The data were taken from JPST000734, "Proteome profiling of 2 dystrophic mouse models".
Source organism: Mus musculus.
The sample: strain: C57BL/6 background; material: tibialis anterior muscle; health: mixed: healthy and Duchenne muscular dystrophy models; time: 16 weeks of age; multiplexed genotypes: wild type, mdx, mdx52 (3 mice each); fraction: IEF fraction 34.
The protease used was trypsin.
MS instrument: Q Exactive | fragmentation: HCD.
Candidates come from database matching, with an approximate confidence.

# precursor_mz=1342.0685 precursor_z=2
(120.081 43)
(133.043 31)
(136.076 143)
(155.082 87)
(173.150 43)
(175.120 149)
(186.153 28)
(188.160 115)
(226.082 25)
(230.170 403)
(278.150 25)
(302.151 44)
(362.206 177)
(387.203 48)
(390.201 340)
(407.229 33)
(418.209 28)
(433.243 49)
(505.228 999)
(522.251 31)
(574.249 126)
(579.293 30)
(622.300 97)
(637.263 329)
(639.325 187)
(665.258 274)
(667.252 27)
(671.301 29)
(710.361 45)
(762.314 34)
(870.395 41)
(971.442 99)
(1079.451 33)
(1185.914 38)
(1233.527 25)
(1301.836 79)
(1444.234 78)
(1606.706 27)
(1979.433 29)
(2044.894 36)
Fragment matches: 120.081 (immonium F) | 133.043 (immonium C(cam)) | 136.076 (immonium Y) | 155.082 (PG internal) | 175.120 (y1) | 230.170 (cleaved tag) | 302.151 (PGF internal) | 362.206 (a1) | 390.201 (b1) | 505.228 (b2) | 622.300 (y5-NH3) | 637.263 (a3) | 639.325 (y5) | 665.258 (b3) | 710.361 (y6) | 762.314 (b4) | 870.395 (y7) | 971.442 (y8) | 1079.451 (b7)
Ranking:
  (+229.16)-C(+57.02)DC(+57.02)PPGYSGLSC(+57.02)ETC(+57.02)APGFYR, probability 99%
Formula: C110[13C]4H168N29[15N]O37S4
Calculated monoisotopic mass: 2682.1174 Da
Intensity explained: 79%
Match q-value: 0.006
Source protein: Laminin subunit alpha-2 (Lama2, Q60675)
Location: 1376-1396
Organism: Mus musculus